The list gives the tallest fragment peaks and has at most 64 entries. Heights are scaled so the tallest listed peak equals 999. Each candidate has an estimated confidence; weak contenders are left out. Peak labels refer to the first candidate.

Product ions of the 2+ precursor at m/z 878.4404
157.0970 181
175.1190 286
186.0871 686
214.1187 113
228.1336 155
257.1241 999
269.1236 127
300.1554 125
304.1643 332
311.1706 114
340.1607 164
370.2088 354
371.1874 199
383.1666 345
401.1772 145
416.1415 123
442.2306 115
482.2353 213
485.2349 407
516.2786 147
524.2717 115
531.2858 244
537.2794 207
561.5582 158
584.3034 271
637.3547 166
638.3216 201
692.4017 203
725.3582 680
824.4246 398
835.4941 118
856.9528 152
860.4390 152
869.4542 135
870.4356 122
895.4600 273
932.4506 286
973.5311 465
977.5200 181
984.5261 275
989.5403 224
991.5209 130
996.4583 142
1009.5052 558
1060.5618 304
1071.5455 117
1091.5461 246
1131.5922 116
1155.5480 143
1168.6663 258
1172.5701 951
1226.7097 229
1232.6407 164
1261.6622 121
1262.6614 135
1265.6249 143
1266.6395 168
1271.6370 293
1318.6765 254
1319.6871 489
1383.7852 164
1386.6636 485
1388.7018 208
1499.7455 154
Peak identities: {"175.1190": "y1+ +R", "537.2794": "y4+ +SFQ", "638.3216": "y5+ +T", "725.3582": "y6+ +S", "824.4246": "y7+ +V", "895.4600": "y8+ +A", "1009.5052": "y9+ +N", "1172.5701": "y10+ +Y", "1271.6370": "y11+ +V", "1386.6636": "y12+ +D", "1499.7455": "y13+ +L", "186.0871": "b2+ +(carb)-AA", "257.1241": "b3+ +A", "370.2088": "b4+ +L", "485.2349": "b5+ +D", "584.3034": "b6+ +V", "932.4506": "b9+ +YNA", "1155.5480": "y10-NH3+", "300.1554": "internal ALD"}
Best match: (carb)-AAALDVYNAVSTSFQR
Certainty: 0.90
Modifications: carbamylation on the N-terminus
Formula: C76H118N22O26
Theoretical neutral mass: 1754.8588 Da
Precursor mass error: +4.3 ppm
Share of listed intensity explained: 48%
Bonds covered: 12 of 15
Taxon: Homo sapiens
Measured neutral mass: 1754.866 Da
Order taken from the database: A1-A2, S13-Q15

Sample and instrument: Taxon: Homo sapiens. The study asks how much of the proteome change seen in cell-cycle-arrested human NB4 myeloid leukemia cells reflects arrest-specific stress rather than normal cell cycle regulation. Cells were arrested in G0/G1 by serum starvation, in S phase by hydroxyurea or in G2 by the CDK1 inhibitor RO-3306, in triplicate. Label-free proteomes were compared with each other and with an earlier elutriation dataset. Sample conditions: strain: NB4; material: cells; medium: RPMI-1640; method: label-free nanoLC-MS/MS, Q Exactive, Top10 HCD. The peptides come from proteins digested with trypsin. The peptide ions were fragmented by HCD.